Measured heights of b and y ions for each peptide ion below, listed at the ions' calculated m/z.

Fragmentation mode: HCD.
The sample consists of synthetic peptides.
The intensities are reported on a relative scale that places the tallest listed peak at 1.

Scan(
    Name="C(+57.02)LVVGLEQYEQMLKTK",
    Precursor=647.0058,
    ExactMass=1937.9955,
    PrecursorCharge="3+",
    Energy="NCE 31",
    mz=[147.1128, 248.1605, 274.1220, 373.1904, 376.2554, 472.2588, 489.3395, 529.2803, 584.8052, 620.3800, 649.3265, 705.8685, 734.3792, 748.4386, 783.9135, 833.4476, 877.4811, 1040.5444, 1168.6030, 1297.6456],
    abundance=[0.43, 0.34, 1.00, 0.69, 0.27, 0.04, 0.12, 0.07, 0.04, 0.05, 0.12, 0.12, 0.62, 0.06, 0.57, 0.64, 0.25, 0.26, 0.17, 0.14],
    ann=["y1", "y2", "b2", "b3", "y3", "b4", "y4", "b5", "y9 2+", "y5", "y10 2+", "y11 2+", "y12 2+", "y6", "y13 2+", "y14 2+", "y7", "y8", "y9", "y10"]
)

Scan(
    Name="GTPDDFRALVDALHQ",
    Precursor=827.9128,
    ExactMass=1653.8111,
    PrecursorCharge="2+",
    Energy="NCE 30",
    mz=[147.0764, 159.0764, 256.1292, 284.1353, 397.2194, 398.2216, 468.2565, 487.2405, 536.7747, 583.2834, 585.3250, 594.2882, 629.8068, 642.8384, 686.3488, 748.8782, 754.8782, 789.3526, 973.4738, 1072.5422, 1187.5691, 1258.6062, 1371.6903],
    abundance=[0.15, 0.03, 0.02, 0.83, 0.08, 0.01, 0.18, 0.01, 0.02, 0.06, 0.16, 0.05, 0.12, 0.09, 0.04, 0.27, 0.65, 0.03, 0.05, 0.09, 0.35, 0.27, 1.00],
    ann=["y1", "b2", "b3", "y2", "y3", "y7 2+", "y4", "b9 2+", "b10 2+", "y5", "y10 2+", "b11 2+", "b12 2+", "y11 2+", "b13 2+", "y13 2+", "b14 2+", "b7", "b9", "b10", "b11", "b12", "b13"]
)

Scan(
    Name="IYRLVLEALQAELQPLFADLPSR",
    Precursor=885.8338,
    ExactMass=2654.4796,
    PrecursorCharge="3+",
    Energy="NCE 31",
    mz=[175.1190, 217.1315, 277.1547, 359.2037, 433.2558, 444.2711, 472.2878, 479.7896, 508.2822, 536.3317, 572.3115, 587.3148, 600.3610, 635.8795, 645.4083, 658.3519, 700.4008, 758.4923, 805.4203, 869.4985, 887.5349, 958.5720, 999.5748, 1015.5571, 1071.6561, 1143.6157, 1190.1733, 1199.7147, 1256.6997, 1270.7518, 1385.7423, 1399.7944, 1456.7794, 1512.8784, 1640.9370],
    abundance=[0.03, 0.01, 0.08, 0.16, 0.03, 0.02, 0.23, 0.12, 0.18, 0.10, 0.02, 0.08, 0.14, 0.16, 0.08, 0.14, 0.09, 0.05, 0.16, 0.02, 0.12, 0.22, 0.03, 1.00, 0.15, 0.18, 0.03, 0.11, 0.09, 0.05, 0.03, 0.14, 0.05, 0.04, 0.07],
    ann=["y1", "b3 2+", "b2", "y3", "b3", "b7 2+", "y4", "b8 2+", "y9 2+", "b9 2+", "y10 2+", "y5", "b10 2+", "b11 2+", "b5", "y6", "b12 2+", "b6", "y7", "b15 2+", "b7", "b8", "b17 2+", "y9", "b9", "y10", "y21 2+", "b10", "y11", "b11", "y12", "b12", "y13", "b13", "b14"]
)

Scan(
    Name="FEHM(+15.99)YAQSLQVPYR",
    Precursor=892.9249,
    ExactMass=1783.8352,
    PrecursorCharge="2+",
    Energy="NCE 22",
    mz=[414.1772, 435.2350, 534.3035, 561.2126, 662.3621, 724.2759, 754.8694, 775.4461, 795.3130, 819.3907, 862.4781, 923.3716, 990.5367, 1010.4036, 1061.5739, 1123.4877, 1224.6372, 1251.5463, 1350.6147, 1371.6726],
    abundance=[0.14, 0.60, 0.09, 0.13, 0.06, 0.13, 1.00, 0.05, 0.12, 0.04, 0.12, 0.13, 0.13, 0.04, 0.15, 0.05, 0.16, 0.08, 0.46, 0.13],
    ann=["b3", "y3", "y4", "b4", "y5", "b5", "y12 2+", "y6", "b6", "y13 2+", "y7", "b7", "y8", "b8", "y9", "b9", "y10", "b10", "b11", "y11"]
)

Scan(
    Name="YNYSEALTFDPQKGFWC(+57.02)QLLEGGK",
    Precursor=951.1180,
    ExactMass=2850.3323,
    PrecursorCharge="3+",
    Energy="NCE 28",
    mz=[147.1128, 204.1343, 261.1557, 278.1135, 390.1983, 441.1768, 503.2824, 528.2089, 616.3665, 657.2515, 711.8635, 728.2886, 824.4193, 841.3727, 881.9327, 904.4557, 955.4669, 1005.9907, 1062.5327, 1090.5350, 1098.0514, 1206.0886, 1237.6034, 1287.6204, 1294.6249, 1344.6417, 1422.7198, 1647.8312],
    abundance=[0.03, 0.03, 0.21, 1.00, 0.15, 0.20, 0.12, 0.05, 0.05, 0.04, 0.04, 0.05, 0.47, 0.05, 0.13, 0.11, 0.17, 0.32, 0.17, 0.11, 0.19, 0.21, 0.04, 0.18, 0.12, 0.05, 0.03, 0.06],
    ann=["y1", "y2", "y3", "b2", "y4", "b3", "y5", "b4", "y6", "b5", "y12 2+", "b6", "y14 2+", "b7", "y15 2+", "y8", "y16 2+", "y17 2+", "y18 2+", "y9", "y19 2+", "y21 2+", "y10", "y22 2+", "y11", "y23 2+", "y12", "y14"]
)

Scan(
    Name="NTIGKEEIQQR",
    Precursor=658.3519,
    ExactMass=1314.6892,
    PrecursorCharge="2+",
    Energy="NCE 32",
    mz=[175.1190, 216.0979, 303.1775, 329.1819, 386.2034, 431.2361, 465.7538, 494.2645, 507.2667, 544.3202, 550.8066, 601.3304, 643.3409, 673.3628, 772.3835, 802.4053, 885.4677, 930.5003, 987.5218, 1013.5262, 1100.6058, 1141.5848],
    abundance=[0.10, 0.35, 0.04, 0.06, 0.03, 0.09, 0.09, 0.19, 0.02, 0.12, 0.22, 0.14, 0.03, 0.21, 0.02, 0.46, 0.01, 0.16, 1.00, 0.02, 0.24, 0.01],
    ann=["y1", "b2", "y2", "b3", "b4", "y3", "y7 2+", "y8 2+", "b9 2+", "y4", "y9 2+", "y10 2+", "b6", "y5", "b7", "y6", "b8", "y7", "y8", "b9", "y9", "b10"]
)

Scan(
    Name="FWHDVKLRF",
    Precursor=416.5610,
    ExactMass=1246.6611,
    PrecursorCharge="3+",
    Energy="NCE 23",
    mz=[166.0863, 282.1868, 293.6241, 322.1874, 331.7210, 334.1550, 389.2345, 407.2057, 435.2714, 457.7640, 471.2139, 550.8036, 563.3664, 586.2408, 662.4348, 685.3093, 777.4617],
    abundance=[0.05, 0.07, 0.02, 0.02, 1.00, 0.09, 0.05, 0.03, 0.23, 0.92, 0.03, 0.69, 0.13, 0.56, 0.04, 0.02, 0.06],
    ann=["y1", "y4 2+", "b4 2+", "y2", "y5 2+", "b2", "y6 2+", "b6 2+", "y3", "y7 2+", "b3", "y8 2+", "y4", "b4", "y5", "b5", "y6"]
)

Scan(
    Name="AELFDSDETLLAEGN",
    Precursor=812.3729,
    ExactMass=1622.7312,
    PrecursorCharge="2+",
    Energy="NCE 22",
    mz=[133.0608, 190.0822, 201.0870, 314.1711, 319.1248, 390.1619, 461.2395, 503.2460, 576.2664, 717.3777, 1008.4156, 1121.4998, 1234.5837, 1305.6208, 1434.6635],
    abundance=[0.47, 0.76, 0.38, 0.36, 0.36, 1.00, 0.14, 0.75, 0.21, 0.20, 0.25, 0.81, 0.61, 0.31, 0.21],
    ann=["y1", "y2", "b2", "b3", "y3", "y4", "b4", "y5", "b5", "y7", "b9", "b10", "b11", "b12", "b13"]
)

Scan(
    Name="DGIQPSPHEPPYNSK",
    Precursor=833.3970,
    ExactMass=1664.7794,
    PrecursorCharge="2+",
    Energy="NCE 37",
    mz=[147.1128, 173.0557, 234.1448, 286.1397, 348.1878, 414.1983, 486.2327, 511.2511, 534.7591, 608.3038, 626.8015, 705.3566, 834.3992, 961.4374, 971.4581, 1068.5109, 1155.5430, 1252.5957],
    abundance=[0.06, 0.02, 0.09, 0.16, 0.08, 0.04, 0.02, 0.02, 0.06, 0.10, 0.04, 1.00, 0.06, 0.05, 0.04, 0.10, 0.01, 0.14],
    ann=["y1", "b2", "y2", "b3", "y3", "b4", "y8 2+", "y4", "y9 2+", "y5", "y11 2+", "y6", "y7", "b9", "y8", "y9", "y10", "y11"]
)

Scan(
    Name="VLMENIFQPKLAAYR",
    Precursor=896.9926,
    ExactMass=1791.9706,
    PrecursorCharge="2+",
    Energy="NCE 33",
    mz=[175.1190, 213.1598, 338.1823, 344.2002, 409.2194, 473.2428, 480.2565, 547.3113, 587.2858, 593.3406, 603.8533, 660.8748, 700.3698, 721.4355, 725.3961, 790.9163, 818.4883, 847.4584, 946.5469, 1093.6152, 1206.6993, 1320.7423, 1449.7849, 1580.8253],
    abundance=[0.12, 0.32, 0.05, 0.07, 0.07, 0.06, 0.13, 0.03, 0.12, 0.09, 0.04, 0.07, 0.10, 0.04, 0.07, 0.20, 1.00, 0.09, 0.36, 0.84, 0.16, 0.22, 0.14, 0.14],
    ann=["y1", "b2", "y2", "b3", "y3", "b4", "y4", "y9 2+", "b5", "y5", "y10 2+", "y11 2+", "b6", "y6", "y12 2+", "y13 2+", "y7", "y14 2+", "y8", "y9", "y10", "y11", "y12", "y13"]
)

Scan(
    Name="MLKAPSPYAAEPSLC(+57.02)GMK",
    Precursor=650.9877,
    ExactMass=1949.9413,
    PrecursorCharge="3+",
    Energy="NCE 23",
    mz=[147.1128, 245.1318, 335.1747, 363.2044, 373.2268, 396.6908, 444.2639, 444.7360, 480.2546, 495.2054, 496.7306, 515.7731, 532.2492, 580.2944, 628.3487, 662.3073, 695.3215, 792.3743, 837.4049, 853.9156, 888.4648, 921.4169, 959.5019, 992.4540, 1030.5391, 1063.4911, 1159.5817],
    abundance=[0.04, 0.06, 0.02, 0.08, 0.02, 0.39, 0.05, 0.08, 0.35, 0.02, 0.02, 0.24, 0.03, 0.32, 0.07, 0.10, 0.02, 1.00, 0.08, 0.08, 0.08, 0.14, 0.09, 0.17, 0.06, 0.06, 0.07],
    ann=["y1", "b2", "y3", "b7 2+", "b3", "y7 2+", "b4", "b8 2+", "b9 2+", "y4", "y9 2+", "b10 2+", "y10 2+", "b11 2+", "b6", "y12 2+", "y6", "y7", "b16 2+", "y16 2+", "b8", "y8", "b9", "y9", "b10", "y10", "b11"]
)

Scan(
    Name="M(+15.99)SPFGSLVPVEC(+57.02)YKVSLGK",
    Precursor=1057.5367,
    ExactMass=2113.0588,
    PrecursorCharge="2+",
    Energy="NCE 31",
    mz=[147.1128, 204.1343, 235.0747, 317.2183, 332.1275, 404.2504, 479.1959, 503.3188, 536.2173, 623.2494, 631.4138, 640.3394, 736.3334, 835.4019, 940.5029, 954.5077, 1083.5503, 1182.6188, 1279.6715, 1378.7399, 1491.8240, 1635.8774],
    abundance=[0.01, 0.06, 0.08, 0.04, 0.02, 0.11, 0.04, 0.04, 0.05, 0.02, 0.05, 0.01, 0.10, 0.17, 0.22, 0.05, 0.07, 0.04, 1.00, 0.14, 0.06, 0.04],
    ann=["y1", "y2", "b2", "y3", "b3", "y4", "b4", "y5", "b5", "b6", "y6", "y11 2+", "b7", "b8", "y17 2+", "y8", "y9", "y10", "y11", "y12", "y13", "y15"]
)

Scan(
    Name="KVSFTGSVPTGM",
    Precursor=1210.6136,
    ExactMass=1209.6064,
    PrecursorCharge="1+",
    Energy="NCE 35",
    mz=[150.0583, 207.0798, 228.1707, 308.1275, 315.2027, 405.1802, 462.2711, 504.2487, 563.3188, 620.3402, 707.3723, 806.4407, 903.4935, 1004.5411, 1061.5626],
    abundance=[0.02, 0.03, 0.09, 0.09, 0.10, 0.97, 0.11, 0.12, 0.13, 0.13, 0.44, 1.00, 0.03, 0.04, 0.02],
    ann=["y1", "y2", "b2", "y3", "b3", "y4", "b4", "y5", "b5", "b6", "b7", "b8", "b9", "b10", "b11"]
)

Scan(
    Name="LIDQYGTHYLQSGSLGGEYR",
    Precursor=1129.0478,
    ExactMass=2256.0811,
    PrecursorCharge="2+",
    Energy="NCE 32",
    mz=[175.1190, 227.1754, 338.1823, 342.2024, 467.2249, 470.2609, 524.2463, 581.2678, 633.3243, 690.3457, 694.3519, 733.8548, 781.3839, 784.3786, 791.3934, 812.8893, 838.4053, 894.4210, 925.4374, 928.4523, 958.4503, 1015.9637, 1053.4960, 1072.5059, 1091.5156, 1166.5801, 1204.5997, 1329.6433, 1332.6583, 1419.6903, 1466.7023, 1563.7438, 1567.7500, 1624.7714, 1787.8347, 1919.9133],
    abundance=[0.20, 0.25, 0.47, 0.11, 0.03, 0.14, 0.09, 0.34, 0.06, 0.03, 0.13, 0.21, 0.10, 0.06, 0.05, 0.10, 0.32, 0.24, 0.67, 0.33, 0.17, 0.36, 0.66, 0.09, 0.32, 1.00, 0.20, 0.94, 0.14, 0.05, 0.50, 0.03, 0.14, 0.49, 0.15, 0.05],
    ann=["y1", "b2", "y2", "b3", "y3", "b4", "y4", "y5", "b5", "b6", "y6", "y13 2+", "y7", "y14 2+", "b7", "y15 2+", "y8", "y16 2+", "y9", "b8", "y17 2+", "y18 2+", "y10", "y19 2+", "b9", "y11", "b10", "y12", "b11", "b12", "y13", "b14", "y14", "y15", "y16", "b18"]
)